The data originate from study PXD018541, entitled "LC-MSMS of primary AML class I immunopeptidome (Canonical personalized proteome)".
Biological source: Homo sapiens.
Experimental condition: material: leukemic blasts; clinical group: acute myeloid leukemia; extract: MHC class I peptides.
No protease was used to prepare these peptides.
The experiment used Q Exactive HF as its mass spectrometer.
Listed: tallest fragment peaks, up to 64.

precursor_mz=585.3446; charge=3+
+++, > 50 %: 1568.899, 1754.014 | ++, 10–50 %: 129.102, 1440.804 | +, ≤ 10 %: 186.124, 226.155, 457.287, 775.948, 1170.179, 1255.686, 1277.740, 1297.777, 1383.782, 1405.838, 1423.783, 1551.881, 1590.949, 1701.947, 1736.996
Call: GKKGKVGKSRRDKFY (confidence 0.90)
Modified residues: none; Molecular formula: C78H132N26O20; Protein: pre-rRNA 2'-O-ribose RNA methyltransferase FTSJ3 (FTSJ3, Q8IY81); Precursor neutral mass: 1753.012 Da; Order not fixed by the main ion series: G1-K2, V6-D12, K13-Y15
Assigned peaks:
1754.014  p
1568.899  y(13)
1440.804  y(12)
1551.881  y(13)-NH3
186.124  b(2)
1423.783  y(12)-NH3
1383.782  y(11)
1297.777  b(12)
1255.686  y(10)
775.948  y(13)-H2O(2+)